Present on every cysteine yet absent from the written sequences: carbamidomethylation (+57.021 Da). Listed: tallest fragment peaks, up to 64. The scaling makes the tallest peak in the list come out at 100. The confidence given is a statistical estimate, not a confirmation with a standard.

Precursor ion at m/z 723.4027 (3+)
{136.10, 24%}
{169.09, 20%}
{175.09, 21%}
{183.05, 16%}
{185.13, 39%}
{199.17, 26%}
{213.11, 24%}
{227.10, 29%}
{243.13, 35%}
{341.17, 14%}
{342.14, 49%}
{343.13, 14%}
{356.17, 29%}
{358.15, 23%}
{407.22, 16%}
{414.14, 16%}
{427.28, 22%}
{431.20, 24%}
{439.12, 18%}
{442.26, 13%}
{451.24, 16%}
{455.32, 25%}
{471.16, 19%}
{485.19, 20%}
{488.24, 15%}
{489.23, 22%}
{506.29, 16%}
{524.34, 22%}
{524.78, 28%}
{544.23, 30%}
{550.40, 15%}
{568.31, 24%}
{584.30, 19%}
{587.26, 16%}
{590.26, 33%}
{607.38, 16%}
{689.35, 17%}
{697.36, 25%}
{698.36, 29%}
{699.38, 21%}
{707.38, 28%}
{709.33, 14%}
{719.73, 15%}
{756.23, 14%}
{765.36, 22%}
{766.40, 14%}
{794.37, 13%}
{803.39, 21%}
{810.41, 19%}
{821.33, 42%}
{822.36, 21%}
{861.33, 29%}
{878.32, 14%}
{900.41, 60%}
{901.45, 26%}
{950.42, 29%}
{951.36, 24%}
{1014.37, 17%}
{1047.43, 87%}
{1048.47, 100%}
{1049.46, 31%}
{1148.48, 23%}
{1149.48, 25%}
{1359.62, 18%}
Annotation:
mz,ion
175.09,y1+ +R
431.20,y3+ +QQ
544.23,y4+ +L
707.38,y5+ +Y
821.33,y6+ +N
950.42,y7+ +E
1047.43,y8+ +P
524.34,y8++
1148.48,y9+ +T
213.11,b2+ +IV
342.14,b3+ +E
455.32,b4+ +L
568.31,b5+ +L
697.36,b6+ +E
810.41,b7+ +L
414.14,y3-NH3+
689.35,y5-H2O+
803.39,y6-H2O+
550.40,b5-H2O+
185.13,a2+
427.28,a4+
136.10,immonium Y
822.36,y6+ isotope
Candidates:
- IVELLELPITPENYLQQR (prob. 99%)
Elemental formula: C99H162N24O30 | Matched intensity: 40% | Protein: HAD-superfamily hydrolase, subfamily IA, variant 3 (Tery_0680, Q118F7) | Neutral mass: 2167.186 Da | Residues the ladder does not order: I1-V2, P8-I9

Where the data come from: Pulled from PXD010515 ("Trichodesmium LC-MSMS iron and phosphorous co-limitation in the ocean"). Taxon: Trichodesmium erythraeum IMS101. Sample details: strain: IMS101. Cleavage enzyme: trypsin. Measured on Orbitrap Fusion. The fragment scans are low resolution (about ±0.5 m/z).